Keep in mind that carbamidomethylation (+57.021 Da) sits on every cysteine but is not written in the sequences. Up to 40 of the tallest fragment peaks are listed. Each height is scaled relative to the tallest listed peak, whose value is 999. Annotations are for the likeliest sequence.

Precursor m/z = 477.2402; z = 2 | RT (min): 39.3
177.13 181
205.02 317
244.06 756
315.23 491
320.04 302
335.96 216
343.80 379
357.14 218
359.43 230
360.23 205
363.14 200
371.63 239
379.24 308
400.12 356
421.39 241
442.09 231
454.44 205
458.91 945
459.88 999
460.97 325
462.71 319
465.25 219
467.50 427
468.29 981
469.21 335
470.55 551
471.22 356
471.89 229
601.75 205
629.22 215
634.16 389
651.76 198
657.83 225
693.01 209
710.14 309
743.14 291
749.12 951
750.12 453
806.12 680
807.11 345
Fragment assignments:
177.13: a2
205.02: b2
244.06: y2
320.04: b3
357.14: y3
468.29: precursor-H2O(2+)
471.22: y4
634.16: y5
693.01: b6-NH3
710.14: b6
749.12: y6
750.12: y6+i
806.12: y7
807.11: y7+i
Candidate peptides:
  FGDYNLPK | confident
Mods: none
Calculated monoisotopic mass: 952.4654 Da
Matched intensity: 42%
Bonds covered: 6 of 7
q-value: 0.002
Residues whose order the peaks leave open: P7-K8

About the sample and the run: The digest was prepared with trypsin. Which fragmentation method? CID. Fragment masses are of low resolution, good to about 0.5 m/z.